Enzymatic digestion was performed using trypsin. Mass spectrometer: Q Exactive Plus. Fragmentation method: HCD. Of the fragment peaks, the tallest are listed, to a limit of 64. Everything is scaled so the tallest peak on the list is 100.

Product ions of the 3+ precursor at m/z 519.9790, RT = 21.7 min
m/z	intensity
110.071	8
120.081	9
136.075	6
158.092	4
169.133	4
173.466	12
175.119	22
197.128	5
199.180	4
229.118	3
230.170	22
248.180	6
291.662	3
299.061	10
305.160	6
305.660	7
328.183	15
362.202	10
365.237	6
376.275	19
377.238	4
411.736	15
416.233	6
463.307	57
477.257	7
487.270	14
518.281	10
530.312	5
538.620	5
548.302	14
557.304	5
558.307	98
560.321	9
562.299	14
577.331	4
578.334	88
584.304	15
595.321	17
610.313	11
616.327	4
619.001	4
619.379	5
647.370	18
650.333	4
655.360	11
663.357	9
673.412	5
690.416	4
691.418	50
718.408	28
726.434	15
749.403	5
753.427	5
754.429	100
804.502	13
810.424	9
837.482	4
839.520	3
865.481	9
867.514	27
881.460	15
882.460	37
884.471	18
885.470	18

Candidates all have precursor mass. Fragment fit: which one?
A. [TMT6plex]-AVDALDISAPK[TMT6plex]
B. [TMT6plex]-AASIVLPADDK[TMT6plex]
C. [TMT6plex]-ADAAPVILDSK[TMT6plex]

Result: C, [TMT6plex]-ADAAPVILDSK[TMT6plex]. In terms of matched b and y ions, the counts are 1 for A, 1 for B and 11 for C.

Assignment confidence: 99%
Peak assignments: 169.133 is int PV-CO; 197.128 is int PV; 229.118 is int LD; 230.170 is intact tag; 376.275 is y1; 416.233 is b2; 463.307 is y2; 487.270 is b3; 530.312 is a4; 558.307 is b4; 560.321 is y3-H2O; 578.334 is y3; 655.360 is b5; 673.412 is y4-H2O; 691.418 is y4; 726.434 is a6; 754.429 is b6; 804.502 is y5; 839.520 is a7; 867.514 is b7